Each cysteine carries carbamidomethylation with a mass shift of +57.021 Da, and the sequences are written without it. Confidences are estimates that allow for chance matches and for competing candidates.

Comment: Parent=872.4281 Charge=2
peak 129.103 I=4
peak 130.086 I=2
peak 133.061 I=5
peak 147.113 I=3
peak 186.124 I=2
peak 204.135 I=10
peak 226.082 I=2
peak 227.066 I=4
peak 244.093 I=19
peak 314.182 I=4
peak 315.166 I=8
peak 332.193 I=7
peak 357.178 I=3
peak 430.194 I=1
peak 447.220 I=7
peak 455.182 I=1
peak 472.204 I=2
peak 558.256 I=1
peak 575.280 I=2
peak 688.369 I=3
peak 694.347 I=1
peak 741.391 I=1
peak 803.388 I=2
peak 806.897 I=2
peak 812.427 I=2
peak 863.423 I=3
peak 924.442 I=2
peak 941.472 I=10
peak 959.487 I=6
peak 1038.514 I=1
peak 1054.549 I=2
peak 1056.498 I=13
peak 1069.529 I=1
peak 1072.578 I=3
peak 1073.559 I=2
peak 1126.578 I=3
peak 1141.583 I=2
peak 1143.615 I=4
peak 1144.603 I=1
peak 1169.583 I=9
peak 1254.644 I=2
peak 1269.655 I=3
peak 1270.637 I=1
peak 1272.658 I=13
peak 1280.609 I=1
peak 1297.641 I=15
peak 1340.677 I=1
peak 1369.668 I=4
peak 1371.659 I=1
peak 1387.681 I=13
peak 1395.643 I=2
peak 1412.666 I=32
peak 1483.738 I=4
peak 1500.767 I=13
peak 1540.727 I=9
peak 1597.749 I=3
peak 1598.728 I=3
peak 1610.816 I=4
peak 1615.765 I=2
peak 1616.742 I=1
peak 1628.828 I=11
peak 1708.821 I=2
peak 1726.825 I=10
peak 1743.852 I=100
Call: DQLDEALRDLQDQGK
Confidence: secure, 99%
Alternative assignments: n/a
Molecular formula: C71H118N22O29
Mass error: -1.1 ppm
Explained intensity: 90%
Backbone bonds with an ion: 14 of 14
Source protein: DNA replication licensing factor MCM4 (LOC113503128, A0A7E5WIZ7)
Precursor neutral mass: 1742.842 Da
Stretches of unproven order: none
Peak identities:
129.103 y1-H2O
130.086 y1-NH3
147.113 y1
186.124 y2-H2O
204.135 y2
226.082 b2-H2O
227.066 b2-NH3
244.093 b2
314.182 y3-H2O
315.166 y3-NH3
332.193 y3
357.178 b3
430.194 y4-NH3
447.220 y4
455.182 b4-NH3
472.204 b4
558.256 y5-NH3
575.280 y5
688.369 y6
694.347 y12++
803.388 y7
863.423 parent-H2O++
924.442 b8-NH3
941.472 b8
959.487 y8
1056.498 b9
1072.578 y9
1126.578 y10-NH3
1141.583 a10
1143.615 y10
1169.583 b10
1254.644 y11-H2O
1272.658 y11
1280.609 b11-NH3
1297.641 b11
1369.668 y12-H2O
1387.681 y12
1395.643 b12-NH3
1412.666 b12
1483.738 y13-NH3
1500.767 y13
1540.727 b13
1597.749 b14
1610.816 y14-H2O
1628.828 y14
1743.852 parent

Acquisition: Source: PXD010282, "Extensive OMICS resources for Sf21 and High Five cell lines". The study covers Spodoptera frugiperda and Trichoplusia ni. Sample details: strain: High Five; material: cells; extract: tryptic peptides, high pH reversed-phase prefractionated; method: MaxQuant Andromeda peak list, HCD FTMS. Protein digestion was performed with trypsin. Fragment m/z values are singly charged equivalents where a charge could be assigned, and as recorded otherwise.